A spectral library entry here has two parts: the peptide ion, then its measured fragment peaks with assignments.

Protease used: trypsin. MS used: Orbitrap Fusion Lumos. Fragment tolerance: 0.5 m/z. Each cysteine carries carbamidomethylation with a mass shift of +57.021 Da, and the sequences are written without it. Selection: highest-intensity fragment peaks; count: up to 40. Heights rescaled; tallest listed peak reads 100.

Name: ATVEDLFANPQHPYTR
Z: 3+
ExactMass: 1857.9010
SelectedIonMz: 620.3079
| m/z | Relative intensity | label |
| ----- | ----- | ----- |
| 173.23 | 12.0 | b2 |
| 201.24 | 8.9 | b4++ |
| 229.25 | 8.4 |  |
| 237.24 | 11.0 |  |
| 254.24 | 14.5 | b3-H2O |
| 344.30 | 10.3 |  |
| 358.31 | 9.2 |  |
| 449.95 | 29.9 | y7++ |
| 455.39 | 11.1 |  |
| 505.18 | 8.5 |  |
| 507.07 | 19.0 | y8++ |
| 536.40 | 47.0 | y4 |
| 542.46 | 20.9 | y9++ |
| 548.42 | 8.3 |  |
| 584.48 | 8.3 |  |
| 604.36 | 12.4 |  |
| 616.09 | 46.8 | y10++ |
| 631.49 | 15.9 |  |
| 672.58 | 23.9 | y11++ |
| 673.41 | 33.7 | y5 |
| 684.07 | 13.9 |  |
| 721.60 | 11.8 |  |
| 730.17 | 52.2 | y12++ |
| 741.45 | 17.3 |  |
| 751.89 | 9.0 |  |
| 785.66 | 22.9 | y13-H2O++ |
| 794.67 | 48.5 | y13++ |
| 798.07 | 20.2 |  |
| 801.48 | 10.2 | y6 |
| 844.17 | 29.7 | y14++ |
| 859.55 | 10.8 |  |
| 883.19 | 16.4 |  |
| 888.44 | 8.7 |  |
| 898.54 | 100.0 | y7 |
| 974.53 | 40.5 |  |
| 975.57 | 8.5 |  |
| 1006.21 | 15.0 |  |
| 1012.50 | 36.9 | y8 |
| 1083.56 | 35.0 | y9 |
| 1230.62 | 14.5 | y10 |
ID confidence: 0.99

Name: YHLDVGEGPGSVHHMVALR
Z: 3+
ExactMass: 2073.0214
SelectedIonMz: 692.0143
| m/z | Relative intensity | label |
| ----- | ----- | ----- |
| 273.26 | 8.2 | a2 |
| 284.20 | 9.6 | b2-NH3 |
| 301.29 | 39.4 | b2 |
| 363.97 | 6.2 |  |
| 414.35 | 16.4 | b3 |
| 432.34 | 9.1 | y7++ |
| 458.39 | 7.0 | y4 |
| 517.07 | 10.1 |  |
| 529.33 | 11.3 | b4 |
| 589.44 | 14.0 | y5 |
| 602.62 | 16.9 | y11++ |
| 628.42 | 8.0 | b5 |
| 631.09 | 39.1 | y12++ |
| 638.11 | 45.9 | y18+++ |
| 645.37 | 9.6 |  |
| 680.73 | 15.8 |  |
| 686.32 | 16.2 |  |
| 695.62 | 5.7 | y13++ |
| 724.13 | 47.3 | y14++ |
| 726.51 | 26.1 | y6 |
| 773.72 | 31.9 | y15++ |
| 814.42 | 6.4 | b7 |
| 822.66 | 8.3 |  |
| 831.22 | 57.3 | y16++ |
| 863.54 | 24.2 | y7 |
| 872.54 | 11.2 |  |
| 878.60 | 15.6 | y17-H2O++ |
| 887.79 | 100.0 | y17++ |
| 928.46 | 5.7 |  |
| 935.53 | 10.2 |  |
| 962.62 | 7.6 | y8 |
| 975.57 | 8.7 |  |
| 1032.59 | 6.9 | y9-NH3 |
| 1043.48 | 16.4 |  |
| 1048.58 | 9.8 |  |
| 1084.59 | 10.4 |  |
| 1100.55 | 6.1 |  |
| 1203.69 | 11.2 | y11 |
| 1211.58 | 5.5 | b12 |
| 1260.72 | 14.4 | y12 |
ID confidence: 0.99

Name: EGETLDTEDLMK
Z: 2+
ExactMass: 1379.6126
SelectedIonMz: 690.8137
| m/z | Relative intensity | label |
| ----- | ----- | ----- |
| 298.17 | 10.9 | b3-H2O |
| 381.24 | 19.2 |  |
| 399.28 | 19.2 | b4-H2O |
| 498.02 | 13.7 |  |
| 506.36 | 10.5 | y4 |
| 544.29 | 9.8 |  |
| 555.46 | 14.0 |  |
| 557.39 | 28.5 |  |
| 574.27 | 14.3 |  |
| 577.02 | 11.8 |  |
| 604.60 | 9.9 |  |
| 635.43 | 14.3 | y5 |
| 658.17 | 11.1 |  |
| 671.45 | 35.7 |  |
| 681.53 | 32.4 | precursor-H2O++ |
| 709.37 | 12.6 |  |
| 736.42 | 35.2 | y6 |
| 766.61 | 17.4 |  |
| 775.49 | 17.0 |  |
| 785.49 | 23.9 |  |
| 803.69 | 14.1 |  |
| 808.44 | 40.6 |  |
| 823.46 | 18.7 |  |
| 833.47 | 14.8 |  |
| 843.14 | 11.9 |  |
| 846.76 | 18.0 |  |
| 851.41 | 100.0 | y7 |
| 874.59 | 11.7 |  |
| 897.67 | 51.7 |  |
| 902.54 | 10.9 |  |
| 926.56 | 10.3 |  |
| 935.79 | 11.0 |  |
| 964.51 | 51.3 | y8 |
| 970.61 | 10.5 |  |
| 979.17 | 16.9 |  |
| 989.52 | 15.3 |  |
| 994.57 | 21.5 |  |
| 1065.55 | 42.4 | y9 |
| 1089.68 | 11.6 |  |
| 1109.55 | 25.8 |  |
ID confidence: 0.99

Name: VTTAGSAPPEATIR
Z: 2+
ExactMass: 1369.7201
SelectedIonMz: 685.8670
| m/z | Relative intensity | label |
| ----- | ----- | ----- |
| 173.17 | 3.2 | a2 |
| 201.14 | 2.5 | b2 |
| 266.26 | 2.2 |  |
| 284.26 | 6.5 | b3-H2O |
| 355.23 | 4.2 | b4-H2O |
| 370.28 | 3.2 |  |
| 392.26 | 7.6 | y7++ |
| 392.94 | 3.3 |  |
| 453.25 | 3.5 |  |
| 460.39 | 3.8 | y4 |
| 469.31 | 2.0 |  |
| 471.28 | 3.9 | y9++ |
| 481.38 | 2.4 |  |
| 489.37 | 2.1 | a6 |
| 499.31 | 2.9 | b6-H2O |
| 525.37 | 2.2 |  |
| 552.27 | 5.3 |  |
| 568.13 | 2.2 |  |
| 570.42 | 5.7 | b7-H2O |
| 576.81 | 4.7 |  |
| 588.33 | 2.5 | b7 |
| 608.26 | 2.5 |  |
| 627.61 | 2.7 |  |
| 637.06 | 5.9 |  |
| 645.92 | 57.8 |  |
| 658.46 | 2.3 |  |
| 668.24 | 3.5 |  |
| 676.59 | 4.0 |  |
| 679.48 | 2.0 |  |
| 765.53 | 3.8 | y7-H2O |
| 783.51 | 100.0 | y7 |
| 803.50 | 2.1 |  |
| 854.52 | 22.3 | y8 |
| 902.54 | 3.6 |  |
| 941.57 | 20.7 | y9 |
| 980.59 | 4.2 | y10-H2O |
| 998.55 | 51.1 | y10 |
| 1069.61 | 20.3 | y11 |
| 1152.64 | 2.0 | y12-H2O |
| 1170.63 | 15.8 | y12 |
ID confidence: 0.99